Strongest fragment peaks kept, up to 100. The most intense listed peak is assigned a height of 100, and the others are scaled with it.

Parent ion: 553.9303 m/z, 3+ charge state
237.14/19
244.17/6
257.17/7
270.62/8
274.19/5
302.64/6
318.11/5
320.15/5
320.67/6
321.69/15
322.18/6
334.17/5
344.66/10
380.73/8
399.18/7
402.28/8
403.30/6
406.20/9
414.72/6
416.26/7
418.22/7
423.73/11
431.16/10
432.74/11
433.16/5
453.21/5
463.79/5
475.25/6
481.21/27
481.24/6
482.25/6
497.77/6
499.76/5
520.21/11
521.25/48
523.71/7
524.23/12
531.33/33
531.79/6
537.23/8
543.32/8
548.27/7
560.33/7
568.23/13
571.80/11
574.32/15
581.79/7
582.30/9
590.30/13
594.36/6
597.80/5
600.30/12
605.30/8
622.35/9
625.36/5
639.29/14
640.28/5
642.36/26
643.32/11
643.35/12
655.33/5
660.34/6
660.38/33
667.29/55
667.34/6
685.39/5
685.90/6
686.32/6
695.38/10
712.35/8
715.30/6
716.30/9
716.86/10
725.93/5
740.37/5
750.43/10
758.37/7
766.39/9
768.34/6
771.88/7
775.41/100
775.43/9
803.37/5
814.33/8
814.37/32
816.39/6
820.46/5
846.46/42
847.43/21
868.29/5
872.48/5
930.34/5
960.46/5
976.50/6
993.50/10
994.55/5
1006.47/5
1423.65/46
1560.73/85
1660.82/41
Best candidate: VHDEWFADEEKVR (99%)
Modified residues: none
Formula: C74H106N20O24
Calculated monoisotopic mass: 1658.7689 Da
Matched intensity: 44%
Bonds covered: 10 of 12
Fragment annotation:
mz,ion
257.17,y2-NH3
274.19,y2
322.18,y5-NH3^2
402.28,y3
414.72,y7-H2O^2
423.73,y7^2
481.21,b4
531.33,y4
548.27,precursor-NH3^3
581.79,y9-NH3^2
590.30,y9^2
639.29,a5
642.36,y5-H2O
643.35,y5-NH3
660.38,y5
667.29,b5
758.37,y6-NH3
775.41,y6
814.37,b6
976.50,y8-NH3
993.50,y8
1423.65,y11
1560.73,y12

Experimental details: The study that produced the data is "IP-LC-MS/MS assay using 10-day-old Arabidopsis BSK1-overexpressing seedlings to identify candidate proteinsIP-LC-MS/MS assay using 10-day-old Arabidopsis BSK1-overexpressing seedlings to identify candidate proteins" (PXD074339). Taxonomy: Arabidopsis thaliana. Sample conditions: material: seedlings; time: 10 days; extract: anti-GFP immunoprecipitation. Proteins were cut into peptides with trypsin. Acquired on timsTOF Pro with CID.